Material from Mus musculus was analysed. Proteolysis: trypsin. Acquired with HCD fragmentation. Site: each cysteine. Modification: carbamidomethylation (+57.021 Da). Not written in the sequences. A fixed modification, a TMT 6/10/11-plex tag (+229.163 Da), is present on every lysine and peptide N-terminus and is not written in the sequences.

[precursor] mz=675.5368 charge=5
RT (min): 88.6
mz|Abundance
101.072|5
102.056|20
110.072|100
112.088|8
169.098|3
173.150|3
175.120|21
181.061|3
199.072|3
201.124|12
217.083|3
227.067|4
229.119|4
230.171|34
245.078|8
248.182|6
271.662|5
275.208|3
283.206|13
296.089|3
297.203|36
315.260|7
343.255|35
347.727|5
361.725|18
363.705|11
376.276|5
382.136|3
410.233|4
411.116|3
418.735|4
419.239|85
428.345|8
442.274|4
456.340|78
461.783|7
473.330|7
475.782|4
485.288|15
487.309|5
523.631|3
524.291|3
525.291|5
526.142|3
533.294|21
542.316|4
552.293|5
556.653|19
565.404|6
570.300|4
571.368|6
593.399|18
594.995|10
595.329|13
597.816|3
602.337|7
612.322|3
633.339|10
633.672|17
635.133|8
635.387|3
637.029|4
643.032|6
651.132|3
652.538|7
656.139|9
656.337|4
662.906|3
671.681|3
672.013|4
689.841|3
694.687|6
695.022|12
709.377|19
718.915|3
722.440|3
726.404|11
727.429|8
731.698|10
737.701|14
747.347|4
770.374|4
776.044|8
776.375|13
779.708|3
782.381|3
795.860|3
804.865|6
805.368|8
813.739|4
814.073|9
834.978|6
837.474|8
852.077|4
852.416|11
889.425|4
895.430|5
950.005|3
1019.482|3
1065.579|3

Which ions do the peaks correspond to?
- y1 +R, 175.120
- y4 +PNR, 542.316
- y4++, 271.662
- y6 +PS, 726.404
- y6++, 363.705
- y9++ +KLQ, 662.906
- y9+++, 442.274
- y10++ +E, 727.429
- y10+++, 485.288
- y11+++ +D, 523.631
- y12+++ +V, 556.653
- y13+++ +D, 594.995
- y14+++ +D, 633.339
- y15+++ +D, 671.681
- b1 +L, 343.255
- b2 +L, 456.340
- b3 +H, 593.399
- b3++, 297.203
- b4 +E, 722.440
- b4++, 361.725
- b5 +D, 837.474
- b5++, 419.239
- b6++ +L, 475.782
- b7 +D, 1065.579
- b7++, 533.294
- b8++ +E, 597.816
- y4-NH3, 525.291
- y5-NH3, 612.322
- y6-NH3, 709.377
- y10-NH3++, 718.915
- b5-H2O++, 410.233
- b7-H2O++, 524.291
- b10-H3PO4++, 689.841
- b11-H3PO4++, 747.347
- b12-H3PO4++, 804.865
- a1, 315.260
- a2, 428.345
- a3, 565.404
- int(DL-CO), 201.124
- int(ED-CO), 217.083
- int(ED-H2O), 227.067
- int(DL), 229.119
- int(ED), 245.078
- int(HED), 382.136
- int(EK), 487.309
- int(PSPNR), 552.293
- int(DEK), 602.337
- immonium Q, 101.072
- immonium E, 102.056
- immonium H, 110.072
- immonium R-NH3, 112.088
- intact tag, 230.171
- y13+++ 13C, 595.329
- y14+++ 13C, 633.672
- y15+++ 13C, 672.013
- b12-H3PO4++ 13C, 805.368

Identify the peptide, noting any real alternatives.
LLHEDLDES[Phospho]DDDVDEKLQPSPNRR
Reliability: very strong
Runners-up: nothing close

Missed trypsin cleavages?
2 missed: after K16 and R23.

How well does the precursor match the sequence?
The theoretical value, m/z 675.5321, yields a relative error of +7.0 ppm.

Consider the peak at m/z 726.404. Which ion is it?
m/z: 726.404 | Ion: y6 | Description: the last 6 residues (PSPNRR), charge 1+

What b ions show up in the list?
b1, b2, b3, b4, b5, b6, b7 and b8.